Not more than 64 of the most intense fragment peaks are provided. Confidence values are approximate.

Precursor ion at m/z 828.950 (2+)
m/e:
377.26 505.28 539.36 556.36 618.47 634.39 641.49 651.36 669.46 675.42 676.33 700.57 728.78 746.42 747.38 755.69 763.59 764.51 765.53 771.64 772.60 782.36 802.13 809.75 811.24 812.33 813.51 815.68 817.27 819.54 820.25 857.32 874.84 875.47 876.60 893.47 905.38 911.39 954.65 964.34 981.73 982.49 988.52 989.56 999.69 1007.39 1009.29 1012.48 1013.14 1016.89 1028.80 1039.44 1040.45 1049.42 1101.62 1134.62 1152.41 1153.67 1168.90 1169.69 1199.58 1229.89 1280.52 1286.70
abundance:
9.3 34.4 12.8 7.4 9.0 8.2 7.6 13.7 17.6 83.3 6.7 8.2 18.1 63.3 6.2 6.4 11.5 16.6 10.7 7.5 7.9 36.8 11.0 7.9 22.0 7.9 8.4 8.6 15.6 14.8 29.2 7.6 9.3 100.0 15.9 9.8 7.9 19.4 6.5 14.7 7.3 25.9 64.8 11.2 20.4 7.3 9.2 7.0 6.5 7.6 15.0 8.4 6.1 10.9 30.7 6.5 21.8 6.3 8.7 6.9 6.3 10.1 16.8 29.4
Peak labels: 377.26: y3, 505.28: y4, 618.47: y5, 675.42: y6, 746.42: y7, 875.47: y8, 988.52: y9, 1101.62: y10, 1286.70: y12, 700.57: y13(2+), 772.60: y15(2+), 556.36: b6, 669.46: b7, 782.36: b8, 982.49: b10, 763.59: y15-H2O(2+), 539.36: b6-NH3, 651.36: b7-H2O, 764.51: b8-H2O, 893.47: b9-H2O, 1134.62: b12-H2O, 641.49: a7, 954.65: a10, 820.25: precursor-H2O(2+), 676.33: y6 M+1, 747.38: y7 M+1, 765.53: b8-H2O M+1, 876.60: y8 M+1, 989.56: y9 M+1
Match: ISGLGQLIEAGIQSDR
Confidence: confident
Modifications: none
Calculated mass: 1655.8842 Da
Intensity explained: 65%
Backbone bonds with an ion: 11 of 15

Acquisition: Species listed for the study: Bathymodiolus thermophilus and Bathymodiolus azoricus. Sample details: material: gill tissue. The proteins had been digested by trypsin. The fragment scans are low resolution (about ±0.5 m/z).